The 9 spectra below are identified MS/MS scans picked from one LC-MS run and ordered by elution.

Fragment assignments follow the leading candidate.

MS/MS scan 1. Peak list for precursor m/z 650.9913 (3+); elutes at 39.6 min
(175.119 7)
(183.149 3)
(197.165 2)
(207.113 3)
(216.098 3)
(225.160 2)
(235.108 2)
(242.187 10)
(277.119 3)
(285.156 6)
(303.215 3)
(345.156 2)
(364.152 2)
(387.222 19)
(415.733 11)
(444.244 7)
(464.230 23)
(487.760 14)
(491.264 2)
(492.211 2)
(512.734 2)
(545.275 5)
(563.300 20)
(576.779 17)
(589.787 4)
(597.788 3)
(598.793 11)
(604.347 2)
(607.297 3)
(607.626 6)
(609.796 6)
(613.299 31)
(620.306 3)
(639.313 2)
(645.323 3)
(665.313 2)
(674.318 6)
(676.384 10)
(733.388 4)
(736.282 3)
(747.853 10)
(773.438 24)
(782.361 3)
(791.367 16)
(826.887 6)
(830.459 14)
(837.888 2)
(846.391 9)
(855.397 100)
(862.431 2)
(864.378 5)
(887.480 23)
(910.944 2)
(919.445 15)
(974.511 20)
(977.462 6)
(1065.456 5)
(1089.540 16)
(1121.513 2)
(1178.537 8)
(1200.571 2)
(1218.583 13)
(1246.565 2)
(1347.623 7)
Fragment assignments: 175.12 y1; 303.22 y2; 464.23 y3; 563.30 y4; 676.38 y5; 773.44 y6; 387.22 y6++; 830.46 y7; 415.73 y7++; 887.48 y8; 444.24 y8++; 974.51 y9; 487.76 y9++; 1089.54 y10; 545.28 y10++; 1218.58 y11; 609.80 y11++; 1347.62 y12; 674.32 y12++; 747.85 y13++; 791.37 y14++; 826.89 y15++; 855.40 y16++; 919.45 y17++; 613.30 y17+++; 242.19 b2; 604.35 b6; 733.39 b7; 862.43 b8; 977.46 b9; 1121.51 b11; 1178.54 b12; 1200.57 y11-H2O; 665.31 y12-H2O++; 782.36 y14-H2O++; 846.39 y16-H2O++; 225.16 b2-NH3; 645.32 p-NH3+++; 207.11 int(SF-CO); 216.10 int(GAS); 235.11 int(SF); 277.12 int(FE); 364.15 int(SFE)
Proposed sequence: IKGASFEEDSGGPLVC[+58.0055]KR
Match probability: 90%
Alternatives: none found

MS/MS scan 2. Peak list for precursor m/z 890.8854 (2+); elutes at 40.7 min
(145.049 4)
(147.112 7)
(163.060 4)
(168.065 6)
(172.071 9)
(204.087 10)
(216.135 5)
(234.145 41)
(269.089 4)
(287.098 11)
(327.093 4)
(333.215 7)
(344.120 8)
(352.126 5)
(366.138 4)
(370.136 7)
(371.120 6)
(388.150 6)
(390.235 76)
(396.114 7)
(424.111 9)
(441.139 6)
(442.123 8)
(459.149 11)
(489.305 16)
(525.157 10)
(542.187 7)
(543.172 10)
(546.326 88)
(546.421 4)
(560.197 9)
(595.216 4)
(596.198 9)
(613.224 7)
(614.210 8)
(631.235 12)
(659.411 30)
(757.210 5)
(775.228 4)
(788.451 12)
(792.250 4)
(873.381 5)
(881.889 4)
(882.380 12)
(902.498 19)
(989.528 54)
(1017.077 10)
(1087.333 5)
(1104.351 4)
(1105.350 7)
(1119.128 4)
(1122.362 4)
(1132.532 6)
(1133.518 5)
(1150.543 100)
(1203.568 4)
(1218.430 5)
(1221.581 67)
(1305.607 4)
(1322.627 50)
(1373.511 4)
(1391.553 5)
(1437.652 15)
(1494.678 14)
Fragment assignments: 147.11 y1; 234.15 y2; 333.22 y3; 390.24 y4; 489.31 y5; 546.33 y6; 659.41 y7; 788.45 y8; 902.50 y9; 989.53 y10; 1150.54 y11; 1221.58 y12; 1322.63 y13; 1437.65 y14; 1494.68 y15; 287.10 b3; 344.12 b4; 459.15 b5; 560.20 b6; 631.24 b7; 792.25 b8; 1122.36 b11; 1391.55 b14; 216.14 y2-H2O; 1132.53 y11-H2O; 1133.52 y11-NH3; 1203.57 y12-H2O; 1305.61 y13-NH3; 269.09 b3-H2O; 327.09 b4-NH3; 441.14 b5-H2O; 442.12 b5-NH3; 542.19 b6-H2O; 543.17 b6-NH3; 613.22 b7-H2O; 614.21 b7-NH3; 775.23 b8-NH3; 1104.35 b11-H2O; 1105.35 b11-NH3; 1218.43 b12-NH3; 881.89 p-H2O++; 882.38 p-NH3++; 172.07 int(NG); 388.15 int(NGDT)
Proposed sequence: GDNGDTAC[+58.0055]SNEIGVGVSK
Match probability: 90%
Alternatives: none found

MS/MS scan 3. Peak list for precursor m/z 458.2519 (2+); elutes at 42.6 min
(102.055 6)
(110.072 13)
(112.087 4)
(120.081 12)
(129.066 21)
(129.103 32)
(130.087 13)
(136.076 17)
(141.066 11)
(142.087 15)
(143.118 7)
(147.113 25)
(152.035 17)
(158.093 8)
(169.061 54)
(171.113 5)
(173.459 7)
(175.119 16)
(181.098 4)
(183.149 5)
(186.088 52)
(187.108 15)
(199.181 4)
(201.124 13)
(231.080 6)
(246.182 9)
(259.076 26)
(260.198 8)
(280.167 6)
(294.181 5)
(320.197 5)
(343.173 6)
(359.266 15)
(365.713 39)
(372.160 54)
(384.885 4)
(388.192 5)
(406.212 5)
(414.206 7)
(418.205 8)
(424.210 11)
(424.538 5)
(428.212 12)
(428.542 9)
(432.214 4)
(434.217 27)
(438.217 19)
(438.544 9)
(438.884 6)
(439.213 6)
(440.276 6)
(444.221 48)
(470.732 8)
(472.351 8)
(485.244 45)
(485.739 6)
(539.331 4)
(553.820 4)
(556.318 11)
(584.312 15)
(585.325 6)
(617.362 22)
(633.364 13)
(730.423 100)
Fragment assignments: 147.11 y1; 246.18 y2; 359.27 y3; 472.35 y4; 633.36 y5; 730.42 y6; 365.71 y6++; 186.09 b2; 129.10 y1-H2O; 130.09 y1-NH3; 169.06 b2-NH3; 158.09 a2; 372.16 int(PC[+58.0055]I); 388.19 int(C[+58.0055]IL); 485.24 int(PC[+58.0055]IL); 584.31 int(PC[+58.0055]ILV); 585.33 int(PC[+58.0055]ILV) M+1
Proposed sequence: GQPC[+58.0055]ILVK
Match probability: 90%
Alternatives: none found

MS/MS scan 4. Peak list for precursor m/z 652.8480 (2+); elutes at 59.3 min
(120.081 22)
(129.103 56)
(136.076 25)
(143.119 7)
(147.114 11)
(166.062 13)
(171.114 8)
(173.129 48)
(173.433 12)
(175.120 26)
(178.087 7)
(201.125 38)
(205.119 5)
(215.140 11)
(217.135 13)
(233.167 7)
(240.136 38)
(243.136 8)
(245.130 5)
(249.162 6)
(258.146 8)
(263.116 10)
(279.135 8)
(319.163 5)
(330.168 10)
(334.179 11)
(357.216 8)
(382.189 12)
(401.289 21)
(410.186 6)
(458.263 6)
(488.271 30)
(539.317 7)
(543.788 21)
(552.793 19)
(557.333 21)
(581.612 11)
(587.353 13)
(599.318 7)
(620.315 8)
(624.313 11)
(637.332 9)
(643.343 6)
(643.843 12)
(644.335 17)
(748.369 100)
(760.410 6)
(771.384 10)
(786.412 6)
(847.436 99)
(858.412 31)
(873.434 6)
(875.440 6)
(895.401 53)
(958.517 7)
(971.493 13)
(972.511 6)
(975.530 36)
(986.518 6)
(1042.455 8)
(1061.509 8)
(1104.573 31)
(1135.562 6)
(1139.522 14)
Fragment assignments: 175.12 y1; 401.29 y3; 587.35 y5; 748.37 y6; 847.44 y7; 975.53 y8; 488.27 y8++; 1104.57 y9; 552.79 y9++; 201.13 b2; 330.17 b3; 458.26 b4; 557.33 b5; 958.52 y8-NH3; 543.79 y9-H2O++; 539.32 b5-H2O; 173.13 a2; 643.84 p-H2O++; 644.34 p-NH3++; 215.14 int(LE-CO); 240.14 int(EK-H2O); 243.14 int(LE); 258.15 int(EK); 357.22 int(EKV)
Proposed sequence: SLEKVC[+58.0055]ADLIR
Match probability: 90%
Alternatives: none found

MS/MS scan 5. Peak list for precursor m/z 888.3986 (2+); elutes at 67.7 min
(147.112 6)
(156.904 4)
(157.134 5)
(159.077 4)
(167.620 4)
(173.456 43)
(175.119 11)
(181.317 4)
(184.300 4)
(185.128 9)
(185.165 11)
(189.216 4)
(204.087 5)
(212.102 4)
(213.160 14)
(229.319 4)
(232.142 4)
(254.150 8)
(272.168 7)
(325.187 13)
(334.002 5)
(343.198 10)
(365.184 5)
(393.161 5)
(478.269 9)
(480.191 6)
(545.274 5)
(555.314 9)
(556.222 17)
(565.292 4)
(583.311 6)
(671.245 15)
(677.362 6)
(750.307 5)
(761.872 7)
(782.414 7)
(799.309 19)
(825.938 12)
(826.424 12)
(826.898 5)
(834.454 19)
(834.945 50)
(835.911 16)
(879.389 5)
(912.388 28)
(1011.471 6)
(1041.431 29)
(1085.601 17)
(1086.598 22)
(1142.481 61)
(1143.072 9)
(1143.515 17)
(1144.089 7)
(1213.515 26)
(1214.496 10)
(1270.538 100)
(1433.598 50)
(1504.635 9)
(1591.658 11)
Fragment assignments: 175.12 y1; 232.14 y2; 556.22 y4; 671.25 y5; 799.31 y6; 912.39 y7; 1041.43 y8; 1142.48 y9; 1213.52 y10; 1270.54 y11; 1433.60 y12; 1504.64 y13; 1591.66 y14; 185.13 b2; 343.20 b4; 254.15 b3-H2O; 325.19 b4-H2O; 545.27 b6-H2O; 157.13 a2; 879.39 p-H2O++; 159.08 int(AS)
Proposed sequence: LASAYGATELQDYC[+58.0055]GR
Match probability: 90%
Alternatives: none found

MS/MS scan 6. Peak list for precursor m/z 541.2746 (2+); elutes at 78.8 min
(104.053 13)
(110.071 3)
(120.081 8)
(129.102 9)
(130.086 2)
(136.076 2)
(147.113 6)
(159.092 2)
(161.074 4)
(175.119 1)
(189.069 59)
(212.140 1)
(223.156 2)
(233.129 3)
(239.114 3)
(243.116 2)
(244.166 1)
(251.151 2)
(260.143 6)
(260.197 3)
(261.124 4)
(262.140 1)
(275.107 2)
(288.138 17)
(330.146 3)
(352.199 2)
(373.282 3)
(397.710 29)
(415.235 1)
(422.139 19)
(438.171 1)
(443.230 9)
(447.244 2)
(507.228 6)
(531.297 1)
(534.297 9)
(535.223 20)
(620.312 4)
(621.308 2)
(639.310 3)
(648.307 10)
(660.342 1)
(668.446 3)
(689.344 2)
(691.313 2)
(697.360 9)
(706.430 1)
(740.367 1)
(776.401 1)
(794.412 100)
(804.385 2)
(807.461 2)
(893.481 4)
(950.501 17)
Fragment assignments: 147.11 y1; 260.20 y2; 373.28 y3; 534.30 y4; 697.36 y5; 794.41 y6; 397.71 y6++; 893.48 y7; 447.24 y7++; 950.50 y8; 189.07 b2; 288.14 b3; 129.10 y1-H2O; 130.09 y1-NH3; 161.07 a2; 260.14 a3; 233.13 int(PY-CO); 261.12 int(PY); 275.11 int(C[+58.0055]I); 422.14 int(PYC[+58.0055]); 438.17 int(YC[+58.0055]I); 535.22 int(PYC[+58.0055]I); 648.31 int(PYC[+58.0055]II); 104.05 imm. M; 136.08 imm. Y
Proposed sequence: MGVPYC[+58.0055]IIK
Match probability: 90%
Alternatives: none found

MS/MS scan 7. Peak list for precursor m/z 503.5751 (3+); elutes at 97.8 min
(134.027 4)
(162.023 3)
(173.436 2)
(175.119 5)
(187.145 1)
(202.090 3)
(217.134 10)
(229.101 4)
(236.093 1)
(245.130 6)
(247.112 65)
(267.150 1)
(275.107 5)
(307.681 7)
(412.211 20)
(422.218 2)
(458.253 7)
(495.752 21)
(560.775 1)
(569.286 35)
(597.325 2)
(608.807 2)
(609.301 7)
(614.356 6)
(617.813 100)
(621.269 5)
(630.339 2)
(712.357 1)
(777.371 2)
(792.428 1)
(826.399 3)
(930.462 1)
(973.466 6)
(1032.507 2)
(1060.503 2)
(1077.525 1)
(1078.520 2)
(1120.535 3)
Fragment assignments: 175.12 y1; 458.25 y3; 614.36 y4; 307.68 y4++; 422.22 y6++; 495.75 y7++; 569.29 y8++; 617.81 y9++; 412.21 y9+++; 275.11 b2; 597.33 y4-NH3; 712.36 y5-NH3; 826.40 y6-NH3; 973.47 y7-NH3; 1120.54 y8-NH3; 560.78 y8-NH3++; 608.81 y9-H2O++; 609.30 y9-NH3++; 134.03 a1; 247.11 a2; 217.13 int(PF-CO); 245.13 int(PF); 621.27 int(PFFND); 777.37 int(PFFNDR)
Proposed sequence: C[+58.0055]LPFFNDRPWR
Match probability: 90%
Alternatives: none found

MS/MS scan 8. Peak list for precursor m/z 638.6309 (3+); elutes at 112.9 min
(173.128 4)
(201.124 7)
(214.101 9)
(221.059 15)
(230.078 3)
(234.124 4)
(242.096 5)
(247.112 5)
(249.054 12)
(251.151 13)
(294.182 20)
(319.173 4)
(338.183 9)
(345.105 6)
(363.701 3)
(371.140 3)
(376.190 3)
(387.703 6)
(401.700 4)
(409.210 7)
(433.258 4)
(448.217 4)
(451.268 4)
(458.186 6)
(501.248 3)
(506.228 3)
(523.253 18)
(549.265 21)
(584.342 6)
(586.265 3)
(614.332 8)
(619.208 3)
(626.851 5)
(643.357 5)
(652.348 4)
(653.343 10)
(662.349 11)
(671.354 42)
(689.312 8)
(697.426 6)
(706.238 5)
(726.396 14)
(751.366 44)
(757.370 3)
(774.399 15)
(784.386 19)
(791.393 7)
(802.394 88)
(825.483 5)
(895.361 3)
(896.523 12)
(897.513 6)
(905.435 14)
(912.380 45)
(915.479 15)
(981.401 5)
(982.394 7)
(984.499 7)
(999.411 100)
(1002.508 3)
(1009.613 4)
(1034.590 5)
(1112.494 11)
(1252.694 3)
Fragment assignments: 294.18 y2; 409.21 y3; 523.25 y4; 751.37 y6; 376.19 y6++; 912.38 y7; 999.41 y8; 1112.49 y9; 251.15 b2; 338.18 b3; 451.27 b4; 614.33 b5; 671.35 b6; 802.39 b7; 401.70 b7++; 915.48 b8; 1002.51 b9; 506.23 y4-NH3; 895.36 y7-NH3; 981.40 y8-H2O; 982.39 y8-NH3; 433.26 b4-H2O; 653.34 b6-H2O; 784.39 b7-H2O; 984.50 b9-H2O; 643.36 a6; 774.40 a7; 173.13 int(SL-CO); 201.12 int(SL); 221.06 int(SC[+58.0055]-CO); 230.08 int(DN); 249.05 int(SC[+58.0055]); 345.11 int(DND); 458.19 int(LDND); 501.25 int(HSLY)
Proposed sequence: IHSLYGMISC[+58.0055]LDNDFK
Match probability: 90%
Alternatives: none found

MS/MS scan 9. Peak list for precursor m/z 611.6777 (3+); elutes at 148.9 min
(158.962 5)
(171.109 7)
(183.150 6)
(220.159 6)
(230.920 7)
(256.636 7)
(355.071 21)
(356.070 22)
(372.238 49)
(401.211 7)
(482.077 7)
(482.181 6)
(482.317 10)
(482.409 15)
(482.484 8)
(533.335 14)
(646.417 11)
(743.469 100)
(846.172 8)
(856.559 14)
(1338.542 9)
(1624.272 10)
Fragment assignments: 533.34 y5; 646.42 y6; 743.47 y7; 372.24 y7++; 856.56 y8; 171.11 b2
Proposed sequence: LGFFTTYFLPLATTLK
Match probability: 90%
Alternatives: none found
Order not shown by the fragments: L1-G2, F3-F8, A12-K16

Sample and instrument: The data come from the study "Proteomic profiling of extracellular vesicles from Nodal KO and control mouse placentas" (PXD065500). The biological material was derived from Mus musculus. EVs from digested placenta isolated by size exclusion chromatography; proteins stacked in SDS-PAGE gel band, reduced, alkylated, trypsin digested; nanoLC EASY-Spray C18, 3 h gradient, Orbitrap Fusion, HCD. The sample: material: placental extracellular vesicles; time: embryonic day 10.5; extract: size exclusion chromatography EVs, gel band. The proteins underwent trypsin digestion. Mass spectrometer used: Orbitrap Fusion.